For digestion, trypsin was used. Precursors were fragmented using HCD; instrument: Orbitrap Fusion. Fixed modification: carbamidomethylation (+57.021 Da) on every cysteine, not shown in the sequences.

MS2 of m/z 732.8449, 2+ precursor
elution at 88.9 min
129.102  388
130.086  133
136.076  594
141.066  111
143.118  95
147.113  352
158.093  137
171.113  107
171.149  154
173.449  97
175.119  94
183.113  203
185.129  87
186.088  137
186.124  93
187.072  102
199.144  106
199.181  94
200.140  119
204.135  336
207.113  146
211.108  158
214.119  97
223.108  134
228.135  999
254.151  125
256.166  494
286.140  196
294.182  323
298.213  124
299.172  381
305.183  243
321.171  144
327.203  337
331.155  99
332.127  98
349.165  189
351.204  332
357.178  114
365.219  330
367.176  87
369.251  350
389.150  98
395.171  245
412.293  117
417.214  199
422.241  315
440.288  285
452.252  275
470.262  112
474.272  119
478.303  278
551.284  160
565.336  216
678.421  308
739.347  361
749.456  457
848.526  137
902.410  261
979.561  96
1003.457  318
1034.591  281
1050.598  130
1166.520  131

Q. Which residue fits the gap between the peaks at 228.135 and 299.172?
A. For a gap of 71.037, the match is alanine (A), with residue mass 71.037.

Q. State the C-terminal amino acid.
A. K (lysine).

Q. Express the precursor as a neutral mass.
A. 1463.675 Da, the result of (m/z minus 1.00728) times 2.

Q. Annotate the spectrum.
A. b2+ 228.14, immonium Y 136.08, y1-H2O+ 129.10, b3+ 299.17, y7+ 739.35, y1+ 147.11, y2+ 204.14, y3+ 351.20, y9+ 1003.46, y4+ 422.24, y8+ 902.41, y5+ 551.28, b2-NH3+ 211.11, y1-NH3+ 130.09, y10+ 1166.52, a2+ 200.14, MEA internal 332.13, GMEA internal 389.15, y2-H2O+ 186.12

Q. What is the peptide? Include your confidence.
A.
1. INAYTYGMEAFGK (confidence 99%)

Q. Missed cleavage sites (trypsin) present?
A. None present.

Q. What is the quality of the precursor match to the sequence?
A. With a calculated m/z of 732.8450, the error comes to -0.2 ppm.